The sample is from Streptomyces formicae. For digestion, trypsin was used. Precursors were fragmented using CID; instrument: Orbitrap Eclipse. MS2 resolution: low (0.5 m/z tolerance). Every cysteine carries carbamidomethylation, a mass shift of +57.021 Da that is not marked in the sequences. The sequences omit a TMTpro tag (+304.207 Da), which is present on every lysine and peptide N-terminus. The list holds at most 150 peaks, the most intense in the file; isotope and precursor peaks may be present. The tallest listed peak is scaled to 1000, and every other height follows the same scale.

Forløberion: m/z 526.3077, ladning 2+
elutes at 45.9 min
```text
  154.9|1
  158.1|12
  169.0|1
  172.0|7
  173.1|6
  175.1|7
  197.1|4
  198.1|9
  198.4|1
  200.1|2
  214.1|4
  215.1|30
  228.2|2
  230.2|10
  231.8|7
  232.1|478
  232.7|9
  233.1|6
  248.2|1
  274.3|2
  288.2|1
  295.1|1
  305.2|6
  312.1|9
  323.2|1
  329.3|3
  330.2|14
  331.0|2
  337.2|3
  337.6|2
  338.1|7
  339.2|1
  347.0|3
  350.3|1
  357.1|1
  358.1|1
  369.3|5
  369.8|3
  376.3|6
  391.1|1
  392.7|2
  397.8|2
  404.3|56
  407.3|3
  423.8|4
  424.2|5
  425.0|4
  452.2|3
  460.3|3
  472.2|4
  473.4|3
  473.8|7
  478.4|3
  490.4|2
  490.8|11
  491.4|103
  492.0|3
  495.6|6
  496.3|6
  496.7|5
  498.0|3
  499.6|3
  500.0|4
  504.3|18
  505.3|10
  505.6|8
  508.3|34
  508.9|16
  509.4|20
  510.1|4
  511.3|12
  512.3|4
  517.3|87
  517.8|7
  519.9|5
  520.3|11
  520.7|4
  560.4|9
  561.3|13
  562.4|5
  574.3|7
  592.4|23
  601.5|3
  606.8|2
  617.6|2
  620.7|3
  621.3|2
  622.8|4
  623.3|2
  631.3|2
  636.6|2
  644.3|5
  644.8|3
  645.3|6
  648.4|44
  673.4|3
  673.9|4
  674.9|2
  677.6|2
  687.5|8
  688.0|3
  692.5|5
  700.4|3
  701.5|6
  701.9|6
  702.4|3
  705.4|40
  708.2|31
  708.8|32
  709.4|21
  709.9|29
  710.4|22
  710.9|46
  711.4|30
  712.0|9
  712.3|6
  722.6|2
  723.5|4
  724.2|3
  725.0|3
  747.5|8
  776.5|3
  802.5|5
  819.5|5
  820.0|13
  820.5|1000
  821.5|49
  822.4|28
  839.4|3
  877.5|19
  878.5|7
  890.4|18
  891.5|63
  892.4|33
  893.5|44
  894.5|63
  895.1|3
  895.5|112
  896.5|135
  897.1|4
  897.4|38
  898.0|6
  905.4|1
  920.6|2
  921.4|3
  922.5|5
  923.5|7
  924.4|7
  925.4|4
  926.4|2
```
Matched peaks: 232.1 is y2; 648.4 is y6; 404.3 is b1; 491.4 is b2; 592.4 is b3; 705.4 is b4; 820.5 is b5; 215.1 is y2-NH3; 517.3 is prec-H2O 2+; 821.5 is b5 13C
Possible identities:
  VSTIDGR (prob. 50%)
  VSTLDGR (prob. 50%)